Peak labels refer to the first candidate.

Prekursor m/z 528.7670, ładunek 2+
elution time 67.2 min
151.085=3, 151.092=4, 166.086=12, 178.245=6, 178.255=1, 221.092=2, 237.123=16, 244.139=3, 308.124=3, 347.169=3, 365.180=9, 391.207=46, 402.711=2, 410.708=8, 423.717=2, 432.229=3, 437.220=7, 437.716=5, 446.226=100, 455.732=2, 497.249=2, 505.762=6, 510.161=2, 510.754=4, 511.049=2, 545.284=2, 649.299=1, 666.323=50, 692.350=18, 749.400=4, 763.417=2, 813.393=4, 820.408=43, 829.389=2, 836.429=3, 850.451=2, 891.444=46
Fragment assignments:
ion	m/z
y1	166.09
y2	237.12
b2	244.14
y3-H2O	347.17
y3	365.18
b3	391.21
b7²⁺	410.71
b8-H2O²⁺	437.22
b8-NH3²⁺	437.72
b8²⁺	446.23
b5	545.28
y6-NH3	649.30
y6	666.32
b6	692.35
y7	813.39
b7	820.41
b8	891.44
Top hit: RSFPGFQAF, probability 99%
Modifications: none; Molecular formula: C51H69N13O12; Calculated mass: 1055.5189 Da; Share of listed intensity explained: 87%; Bond coverage: 6 of 8; Measured neutral mass: 1055.519 Da; Residues the ladder does not order: R1-S2, P4-G5

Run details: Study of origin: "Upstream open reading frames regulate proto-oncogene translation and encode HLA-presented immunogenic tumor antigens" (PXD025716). The biological source of the sample is Homo sapiens. Conditions of this sample: material: CD34-enriched hematopoietic progenitor cells from mobilized blood; clinical group: benign (no hematological malignancy); extract: HLA class I peptides (W6/32 immunoaffinity); method: nano-LC-MS/MS, Orbitrap Fusion Lumos, CID, positive. The samples were not digested with a protease. Peptide fragmentation: CID.